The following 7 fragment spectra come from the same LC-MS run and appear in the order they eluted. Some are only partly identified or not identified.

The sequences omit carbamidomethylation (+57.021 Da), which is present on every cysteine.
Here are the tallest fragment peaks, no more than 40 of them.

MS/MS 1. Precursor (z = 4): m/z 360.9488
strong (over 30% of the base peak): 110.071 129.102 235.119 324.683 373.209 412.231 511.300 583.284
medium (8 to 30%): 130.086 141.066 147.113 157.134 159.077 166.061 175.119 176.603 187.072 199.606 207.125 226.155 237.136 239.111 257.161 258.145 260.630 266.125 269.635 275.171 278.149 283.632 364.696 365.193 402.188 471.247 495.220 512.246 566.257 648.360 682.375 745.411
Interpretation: PKGN[+0.9840]NAIPHVHQK 0.75 or PKGNN[+0.9840]AIPHVHQK 0.20
Localization is not certain.
Peak assignments (best match): 147.113: y1, 275.171: y2, 412.231: y3, 511.300: y4, 648.360: y5, 324.683: y5^2, 745.411: y6, 373.209: y6^2, 226.155: b2, 199.606: b4^2, 512.246: b5, 583.284: b6, 129.102: y1-H2O, 130.086: y1-NH3, 257.161: y2-H2O, 258.145: y2-NH3, 364.696: y6-NH3^2, 495.220: b5-NH3, 566.257: b6-NH3, 283.632: b6-NH3^2, 207.125: internal PH-CO, 235.119: internal PH, 237.136: internal HV, 266.125: internal HQ, 365.193: internal VHQ, 471.247: internal PHVH, 110.071: immonium H

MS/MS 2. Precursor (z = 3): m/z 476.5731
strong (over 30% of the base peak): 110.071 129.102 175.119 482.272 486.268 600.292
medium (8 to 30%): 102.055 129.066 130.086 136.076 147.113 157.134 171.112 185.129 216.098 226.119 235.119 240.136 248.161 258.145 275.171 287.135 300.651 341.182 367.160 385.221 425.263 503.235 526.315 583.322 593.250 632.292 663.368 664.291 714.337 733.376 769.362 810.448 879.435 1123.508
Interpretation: TNAVAQ[+0.9840]KNPPCAR 0.75 or TNAVAQKN[+0.9840]PPCAR 0.10 or something unlisted 0.15
Localization is not certain.
Peak assignments (best match): 175.119: y1, 503.235: y4, 600.292: y5, 300.651: y5^2, 714.337: y6, 216.098: b2, 287.135: b3

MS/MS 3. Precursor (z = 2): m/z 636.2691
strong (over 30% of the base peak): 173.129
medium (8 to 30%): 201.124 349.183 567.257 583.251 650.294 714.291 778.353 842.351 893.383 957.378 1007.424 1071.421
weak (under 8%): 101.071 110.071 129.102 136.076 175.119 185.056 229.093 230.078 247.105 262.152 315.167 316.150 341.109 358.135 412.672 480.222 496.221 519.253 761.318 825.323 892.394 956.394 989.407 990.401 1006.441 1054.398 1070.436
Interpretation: SINN[+0.9840]QM[+15.9949]SMSSR 0.45 or SINN[+0.9840]QMSM[+15.9949]SSR 0.45 or SIN[+0.9840]NQM[+15.9949]SMSSR 0.10
Localization is not certain.
Peak assignments (best match): 175.119: y1, 262.152: y2, 349.183: y3, 480.222: y4, 567.257: y5, 714.291: y6, 842.351: y7, 957.378: y8, 1071.421: y9, 201.124: b2, 315.167: b3, 650.294: y6-CH4SO, 778.353: y7-CH4SO, 825.323: y7-NH3, 412.672: y7-H2O^2, 893.383: y8-CH4SO, 1007.424: y9-CH4SO, 1054.398: y9-NH3, 173.129: a2, 230.078: internal NN[+0.9840], 358.135: internal NN[+0.9840]Q, 101.071: immonium Q

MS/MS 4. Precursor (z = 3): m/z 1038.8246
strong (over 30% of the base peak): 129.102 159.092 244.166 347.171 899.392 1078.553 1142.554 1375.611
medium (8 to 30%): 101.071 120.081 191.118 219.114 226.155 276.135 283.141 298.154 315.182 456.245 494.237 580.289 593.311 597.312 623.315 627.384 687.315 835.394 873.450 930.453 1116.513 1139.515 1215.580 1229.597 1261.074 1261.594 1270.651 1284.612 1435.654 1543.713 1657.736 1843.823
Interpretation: AFQFVAEHGEVCPANWKPGDAAM[+15.9949]KPDPK isolated at M+1 0.98
Molecular formula: C139H205N37O41S2
Peak assignments: 244.166: y2, 456.245: y4, 873.450: y8, 1142.554: y11, 1270.651: y12, 1261.074: y23^2, 219.114: b2, 347.171: b3, 494.237: b4, 593.311: b5, 930.453: b8, 1116.513: b10, 1215.580: b11, 1375.611: b12, 1543.713: b14, 1657.736: b15, 1843.823: b16, 1435.654: b26^2, 129.102: y1-H2O, 226.155: y2-H2O, 1078.553: y11-CH4SO, 191.118: a2, 276.135: internal FQ, 283.141: internal PAN, 315.182: internal WK, 597.312: internal PANWK, 101.071: immonium Q, 120.081: immonium F, 159.092: immonium W

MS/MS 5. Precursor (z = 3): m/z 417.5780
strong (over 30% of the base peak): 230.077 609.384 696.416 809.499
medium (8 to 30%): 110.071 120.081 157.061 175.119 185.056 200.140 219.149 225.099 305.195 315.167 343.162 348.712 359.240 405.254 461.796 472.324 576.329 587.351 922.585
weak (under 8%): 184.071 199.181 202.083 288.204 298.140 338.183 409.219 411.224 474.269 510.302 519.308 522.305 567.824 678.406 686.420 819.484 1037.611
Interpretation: VNN[+0.9840]LLSHIAIR 0.50 or VNN[+0.9840]LLSHIALR 0.50
Mass alone cannot separate the I and L versions.
Peak assignments (best match): 175.119: y1, 288.204: y2, 359.240: y3, 472.324: y4, 609.384: y5, 305.195: y5^2, 696.416: y6, 348.712: y6^2, 809.499: y7, 405.254: y7^2, 922.585: y8, 461.796: y8^2, 1037.611: y9, 519.308: y9^2, 576.329: y10^2, 678.406: y6-H2O, 510.302: y9-H2O^2, 202.083: internal NN[+0.9840]-CO, 225.099: internal SH, 230.077: internal NN[+0.9840], 338.183: internal LSH, 343.162: internal NN[+0.9840]L, 409.219: internal SHIA, 110.071: immonium H

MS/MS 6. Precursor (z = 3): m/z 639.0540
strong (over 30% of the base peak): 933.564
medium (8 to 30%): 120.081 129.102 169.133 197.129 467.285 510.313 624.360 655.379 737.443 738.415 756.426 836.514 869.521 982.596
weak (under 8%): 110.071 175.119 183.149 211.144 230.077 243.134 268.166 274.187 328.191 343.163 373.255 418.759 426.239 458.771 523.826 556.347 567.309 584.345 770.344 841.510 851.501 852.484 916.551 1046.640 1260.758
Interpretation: KIN[+0.9840]NIATLLPVLNHVVR 0.70 or KINN[+0.9840]IATLLPVLNHVVR 0.25
Localization is not certain.
Peak assignments (best match): 175.119: y1, 274.187: y2, 373.255: y3, 510.313: y4, 624.360: y5, 737.443: y6, 836.514: y7, 418.759: y7^2, 933.564: y8, 467.285: y8^2, 1046.640: y9, 523.826: y9^2, 1260.758: y11, 584.345: b5, 655.379: b6, 328.191: b6^2, 756.426: b7, 869.521: b8, 982.596: b9, 916.551: y8-NH3, 458.771: y8-NH3^2, 567.309: b5-NH3, 738.415: b7-H2O, 851.501: b8-H2O, 852.484: b8-NH3, 556.347: a5, 841.510: a8, 169.133: internal PV-CO, 183.149: internal LP-CO, 197.129: internal PV, 211.144: internal LP, 230.077: internal N[+0.9840]N, 343.163: internal IN[+0.9840]N, 110.071: immonium H

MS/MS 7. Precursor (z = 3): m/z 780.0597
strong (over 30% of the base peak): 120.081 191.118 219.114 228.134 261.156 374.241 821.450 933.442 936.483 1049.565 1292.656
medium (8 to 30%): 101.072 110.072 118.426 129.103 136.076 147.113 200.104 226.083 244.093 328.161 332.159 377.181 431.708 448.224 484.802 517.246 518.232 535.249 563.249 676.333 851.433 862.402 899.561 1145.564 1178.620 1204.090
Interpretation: FASAASAQQAINELN[+0.9840]GYNILNK 0.98
Molecular formula: C102H160N28O35 | Error: -1.2 ppm
Peak assignments: 147.113: y1, 261.156: y2, 374.241: y3, 821.450: y7, 936.483: y8, 1049.565: y9, 1178.620: y10, 1292.656: y11, 219.114: b2, 377.181: b4, 448.224: b5, 535.249: b6, 862.402: b9, 933.442: b10, 129.103: y1-H2O, 517.246: b6-H2O, 191.118: a2, 200.104: internal AQ, 226.083: internal NE-H2O, 228.134: internal IN, 244.093: internal NE, 328.161: internal AQQ, 101.072: immonium Q, 120.081: immonium F, 136.076: immonium Y

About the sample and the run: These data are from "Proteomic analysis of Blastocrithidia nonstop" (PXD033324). The sample: organism: Blastocrithidia nonstop; strain: p57; material: cells; extract: tryptic peptides (FASP). Digestion of the proteins employed trypsin. Instrument: LTQ Orbitrap Elite (fragmentation by HCD).